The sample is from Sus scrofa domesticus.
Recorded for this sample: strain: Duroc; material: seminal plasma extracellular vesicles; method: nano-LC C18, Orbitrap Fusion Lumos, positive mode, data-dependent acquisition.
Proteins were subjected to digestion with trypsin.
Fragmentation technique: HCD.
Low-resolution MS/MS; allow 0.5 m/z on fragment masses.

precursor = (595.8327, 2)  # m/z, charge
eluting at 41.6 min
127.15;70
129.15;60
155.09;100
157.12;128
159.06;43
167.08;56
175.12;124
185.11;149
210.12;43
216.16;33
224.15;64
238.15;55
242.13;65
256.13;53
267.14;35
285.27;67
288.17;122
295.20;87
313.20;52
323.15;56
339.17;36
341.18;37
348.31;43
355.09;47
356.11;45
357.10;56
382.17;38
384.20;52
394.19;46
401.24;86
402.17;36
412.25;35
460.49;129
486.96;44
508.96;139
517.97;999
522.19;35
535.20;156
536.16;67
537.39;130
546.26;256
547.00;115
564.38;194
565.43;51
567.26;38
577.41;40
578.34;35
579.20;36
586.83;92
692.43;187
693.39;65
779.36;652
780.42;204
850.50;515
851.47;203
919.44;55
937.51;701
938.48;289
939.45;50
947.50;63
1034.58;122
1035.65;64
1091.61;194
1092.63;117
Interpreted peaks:
y1: 175.12
y2: 288.17
y3: 401.24
y4: 564.38
y5: 692.43
y6: 779.36
y7: 850.50
y8: 937.51
y9: 1034.58
y9 2+: 517.97
y10: 1091.61
b2: 157.12
b4: 341.18
b5: 412.25
y8-H2O: 919.44
y8-H2O 2+: 460.49
y9-H2O 2+: 508.96
y10-H2O 2+: 537.39
b4-H2O: 323.15
b5-H2O: 394.19
a2: 129.15
a4: 313.20
y4-H2O or y10 2+: 546.26
p-H2O 2+: 586.83
y4 isotope: 565.43
y5 isotope: 693.39
y6 isotope: 780.42
y7 isotope: 851.47
y8 isotope: 938.48
y9 isotope: 1035.65
y10 isotope: 1092.63
Candidates:
- VGPSASQYLLR [0.99]
Mods: none; Formula: C53H87N15O16; Monoisotopic mass: 1189.6455 Da; Precursor error: +4.5 ppm; Cleavages seen: 10 of 10; Observed mass: 1189.651 Da; Cleavage: one end was not made by the enzyme; Residues the ladder does not order: none